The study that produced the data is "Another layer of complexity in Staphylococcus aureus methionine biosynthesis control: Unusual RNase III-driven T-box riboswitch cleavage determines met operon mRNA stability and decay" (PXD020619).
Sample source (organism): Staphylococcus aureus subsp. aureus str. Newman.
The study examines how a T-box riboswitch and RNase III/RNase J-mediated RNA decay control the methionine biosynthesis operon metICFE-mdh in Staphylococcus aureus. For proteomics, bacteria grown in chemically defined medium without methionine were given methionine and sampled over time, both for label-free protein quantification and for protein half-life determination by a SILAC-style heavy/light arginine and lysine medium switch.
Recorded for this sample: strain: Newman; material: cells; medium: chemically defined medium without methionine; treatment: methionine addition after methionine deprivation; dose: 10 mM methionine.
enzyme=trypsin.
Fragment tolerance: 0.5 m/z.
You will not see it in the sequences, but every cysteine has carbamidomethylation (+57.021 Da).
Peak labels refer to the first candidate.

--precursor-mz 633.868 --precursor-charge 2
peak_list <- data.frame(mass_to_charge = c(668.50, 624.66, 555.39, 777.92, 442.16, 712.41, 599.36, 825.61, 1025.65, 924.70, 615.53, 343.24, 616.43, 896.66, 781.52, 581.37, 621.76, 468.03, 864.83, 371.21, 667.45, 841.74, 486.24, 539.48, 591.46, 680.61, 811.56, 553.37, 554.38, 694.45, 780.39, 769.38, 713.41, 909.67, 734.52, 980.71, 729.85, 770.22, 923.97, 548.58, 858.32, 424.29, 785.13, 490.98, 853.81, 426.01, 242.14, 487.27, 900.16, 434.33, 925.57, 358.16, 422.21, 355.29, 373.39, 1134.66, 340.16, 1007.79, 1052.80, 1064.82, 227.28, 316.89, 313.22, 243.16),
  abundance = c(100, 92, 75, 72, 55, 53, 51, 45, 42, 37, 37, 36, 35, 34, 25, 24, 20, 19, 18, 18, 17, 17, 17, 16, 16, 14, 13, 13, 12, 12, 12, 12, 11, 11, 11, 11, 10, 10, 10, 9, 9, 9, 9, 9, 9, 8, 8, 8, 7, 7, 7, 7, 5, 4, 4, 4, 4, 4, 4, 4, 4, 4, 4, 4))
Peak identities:
343.24: y_3
442.16: y_4
555.39: y_5
668.50: y_6
781.52: y_7
896.66: y_8
1025.65: y_9
371.21: b_4
486.24: b_5
599.36: b_6
712.41: b_7
825.61: b_8
924.70: b_9
424.29: y_4-H2O
581.37: b_6-H2O
694.45: b_7-H2O
624.66: prec-H2O++
713.41: b_7 iso1
925.57: b_9 iso1
Peptide call: AGIEDIIIVTGR(+10)
Match probability: 99%
Competing matches: n/a
Modified residues: a heavy SILAC label on R12
Chemical formula: C49[13C]6H97N11[15N]4O18
Explained intensity: 58%
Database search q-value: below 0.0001
From protein: UTP--glucose-1-phosphate uridylyltransferase (gtaB, Q99RD4)
Observed mass: 1265.721 Da
Order taken from the database: A1-I3, T10-R12